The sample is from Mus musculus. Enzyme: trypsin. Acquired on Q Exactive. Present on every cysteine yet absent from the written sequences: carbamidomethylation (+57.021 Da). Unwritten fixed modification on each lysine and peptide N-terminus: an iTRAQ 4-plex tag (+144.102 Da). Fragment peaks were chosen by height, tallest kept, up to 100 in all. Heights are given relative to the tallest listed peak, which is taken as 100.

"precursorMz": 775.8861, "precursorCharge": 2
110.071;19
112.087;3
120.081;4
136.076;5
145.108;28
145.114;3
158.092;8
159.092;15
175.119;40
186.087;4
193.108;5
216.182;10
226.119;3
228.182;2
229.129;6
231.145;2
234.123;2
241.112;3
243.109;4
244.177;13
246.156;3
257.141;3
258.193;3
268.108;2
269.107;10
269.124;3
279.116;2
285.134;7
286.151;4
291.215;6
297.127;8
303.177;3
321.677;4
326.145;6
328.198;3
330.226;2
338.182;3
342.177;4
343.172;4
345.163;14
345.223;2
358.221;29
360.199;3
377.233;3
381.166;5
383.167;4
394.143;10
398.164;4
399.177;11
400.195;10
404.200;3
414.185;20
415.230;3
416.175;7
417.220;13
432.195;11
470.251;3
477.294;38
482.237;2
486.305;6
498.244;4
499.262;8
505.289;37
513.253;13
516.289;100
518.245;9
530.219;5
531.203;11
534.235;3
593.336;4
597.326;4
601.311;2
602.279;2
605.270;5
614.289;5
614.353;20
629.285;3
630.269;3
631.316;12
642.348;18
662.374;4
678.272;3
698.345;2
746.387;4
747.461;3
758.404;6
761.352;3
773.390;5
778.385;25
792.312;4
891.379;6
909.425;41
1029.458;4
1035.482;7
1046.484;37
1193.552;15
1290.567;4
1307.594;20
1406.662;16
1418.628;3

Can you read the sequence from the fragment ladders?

With a charge of 2+, the precursor at m/z 775.8861 amounts to 1549.758 Da as a neutral molecule.

y ions read from the C-terminal end; the starting point is water plus a proton (19.018):
y1 175.119: +156.101 = R
y2 303.177: +128.058 = Q
y3 360.199: +57.022 = G
y4 417.220: +57.021 = G
y5 516.289: +99.069 = V
y6 631.316: +115.027 = D
y7 778.385: +147.069 = F
y8 909.425: +131.040 = M
y9 1046.484: +137.059 = H
y10 1193.552: +147.068 = F
y11 1307.594: +114.042 = N
Beyond the last y ion, up to the whole peptide (MH+): 243.17 = V with the terminal +144.10

We read the b series from the N-terminus, starting from a proton (1.007):
b1 244.177: +243.170 = V with the terminal +144.10
b2 358.221: +114.044 = N
b3 505.289: +147.068 = F
b4 642.348: +137.059 = H
b5 773.390: +131.042 = M
b7 1035.482: +262.092 = tentatively D + F, or M + M, order unknown

Sequence matched: VNFHMFDVGGQR (theoretical mass 1549.758 Da).

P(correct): 0.99
Assignments:
y5: 516.289
y8: 909.425
y1: 175.119
a3: 477.294
y9: 1046.484
b3: 505.289
b2: 358.221
tag ion: 145.108
y7: 778.385
y11: 1307.594
a4: 614.353
Imm-H: 110.071
b4: 642.348
y10: 1193.552
b1: 244.177
y4: 417.220
y6: 631.316
int. HMFD: 531.203
int. NFH: 399.177
int. HM: 269.107
a1: 216.182
int. MFD: 394.143
y4-NH3: 400.195
b7++: 518.245
y1-NH3: 158.092
y5-NH3: 499.262
int. FH: 285.134
b7: 1035.482
int. FHM: 416.175
b5: 773.390
y6-NH3: 614.289
int. NFHM: 530.219
y2-NH3: 286.151
y9-NH3: 1029.458
Imm-F: 120.081
y3-NH3: 343.172
int. GQ: 186.087
int. GGQ: 243.109
y11-NH3: 1290.567
int. VGGQ: 342.177
y3: 360.199
y7-NH3: 761.352
y2: 303.177
Imm-R-NH3: 112.087
int. HM-CO: 241.112
int. FH-CO: 257.141
int. MF: 279.116
a2: 330.226